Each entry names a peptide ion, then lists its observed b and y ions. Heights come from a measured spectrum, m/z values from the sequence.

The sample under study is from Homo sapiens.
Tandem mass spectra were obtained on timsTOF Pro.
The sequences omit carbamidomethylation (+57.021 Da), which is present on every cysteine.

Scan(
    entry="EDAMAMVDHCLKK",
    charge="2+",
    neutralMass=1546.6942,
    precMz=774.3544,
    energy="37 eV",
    ms2={245.08: (45, "b2"), 316.11: (67, "b3"), 447.15: (29, "b4"), 518.19: (25, "b5"), 685.38: (100, "y5"), 800.41: (10, "y6"), 863.33: (54, "b8"), 899.48: (64, "y7"), 1030.52: (39, "y8"), 1101.55: (52, "y9")}
)

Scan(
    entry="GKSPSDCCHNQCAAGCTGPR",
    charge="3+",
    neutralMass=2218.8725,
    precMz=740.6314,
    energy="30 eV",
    ms2={515.20: (47, "b9(2+)"), 572.27: (55, "b6"), 647.29: (88, "y6"), 716.26: (17, "b12(2+)"), 718.33: (31, "y7"), 789.37: (31, "y8"), 824.81: (91, "y14(2+)"), 892.33: (100, "b8"), 925.84: (13, "y16(2+)"), 949.40: (31, "y9"), 974.37: (75, "y17(2+)"), 974.86: (65, "b18(2+)"), 1077.46: (29, "y10")}
)

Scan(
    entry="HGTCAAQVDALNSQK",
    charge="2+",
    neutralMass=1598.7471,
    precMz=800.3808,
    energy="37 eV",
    ms2={195.09: (32, "b2"), 296.14: (100, "b3"), 362.20: (55, "y3"), 456.17: (29, "b4"), 476.25: (15, "y4"), 527.20: (34, "b5"), 589.33: (25, "y5"), 598.24: (26, "b6"), 660.37: (72, "y6"), 726.30: (83, "b7"), 775.39: (41, "y7"), 825.37: (36, "b8"), 874.46: (15, "y8"), 940.39: (32, "b9"), 1002.52: (15, "y9"), 1011.43: (45, "b10"), 1073.56: (15, "y10"), 1124.52: (48, "b11"), 1144.60: (64, "y11"), 1304.63: (11, "y12"), 1405.67: (14, "y13"), 1462.70: (13, "y14")}
)

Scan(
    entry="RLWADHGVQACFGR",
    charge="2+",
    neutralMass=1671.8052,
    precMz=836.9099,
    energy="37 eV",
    ms2={270.19: (6, "b2"), 379.21: (23, "y3"), 456.27: (12, "b3"), 527.31: (15, "b4"), 610.28: (25, "y5"), 642.34: (15, "b5"), 738.34: (31, "y6"), 836.42: (41, "b7"), 837.40: (100, "y7"), 935.48: (19, "b8"), 1031.48: (12, "y9"), 1146.51: (25, "y10")}
)

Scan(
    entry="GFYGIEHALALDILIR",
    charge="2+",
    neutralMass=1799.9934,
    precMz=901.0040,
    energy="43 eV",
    ms2={288.20: (55, "y2"), 368.16: (49, "b3"), 401.29: (24, "y3"), 425.18: (100, "b4"), 514.37: (34, "y4"), 538.27: (10, "b5"), 629.40: (30, "y5"), 667.31: (23, "b6"), 742.48: (26, "y6"), 804.37: (41, "b7"), 813.52: (43, "y7"), 875.40: (22, "b8"), 926.60: (66, "y8"), 988.49: (10, "b9"), 997.64: (29, "y9"), 1059.53: (10, "b10"), 1134.70: (10, "y10"), 1172.61: (35, "b11"), 1263.74: (10, "y11"), 1433.85: (26, "y13")}
)

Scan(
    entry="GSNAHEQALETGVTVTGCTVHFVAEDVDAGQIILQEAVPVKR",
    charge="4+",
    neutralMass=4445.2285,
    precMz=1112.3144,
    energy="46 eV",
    ms2={259.10: (14, "b3"), 402.28: (58, "y3"), 463.77: (83, "y8(2+)"), 467.20: (26, "b5"), 499.34: (99, "y4"), 520.32: (30, "y9(2+)"), 569.76: (40, "b11(2+)"), 576.86: (61, "y10(2+)"), 596.24: (61, "b6"), 598.27: (51, "b12(2+)"), 598.40: (92, "y5"), 633.40: (12, "y11(2+)"), 647.80: (67, "b13(2+)"), 669.44: (36, "y6"), 697.43: (28, "y12(2+)"), 698.33: (76, "b14(2+)"), 724.30: (36, "b7"), 725.94: (27, "y13(2+)"), 761.46: (40, "y14(2+)"), 795.34: (63, "b8"), 798.39: (11, "b16(2+)"), 798.48: (48, "y7"), 908.42: (12, "b9"), 926.54: (53, "y8"), 957.44: (23, "b19(2+)"), 1026.06: (100, "y19(2+)"), 1037.46: (23, "b10"), 1039.63: (47, "y9"), 1075.50: (11, "b21(2+)"), 1075.59: (11, "y20(2+)"), 1152.71: (51, "y10"), 1198.57: (40, "b23(2+)"), 1234.09: (40, "b24(2+)"), 1265.79: (26, "y11"), 1294.60: (49, "b13"), 1393.85: (25, "y12"), 1426.24: (41, "y26(2+)"), 1476.77: (41, "y27(2+)"), 1526.30: (22, "y28(2+)"), 1591.23: (48, "b31(2+)")}
)

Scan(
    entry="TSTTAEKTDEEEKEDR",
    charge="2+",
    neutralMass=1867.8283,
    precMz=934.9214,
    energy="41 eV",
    ms2={419.19: (33, "y3"), 462.22: (14, "b5"), 547.28: (23, "y4"), 591.26: (34, "b6"), 820.40: (25, "b8"), 934.41: (17, "y7"), 935.43: (100, "b9"), 1049.44: (17, "y8"), 1150.49: (21, "y9"), 1322.56: (7, "b12"), 1478.66: (15, "y12")}
)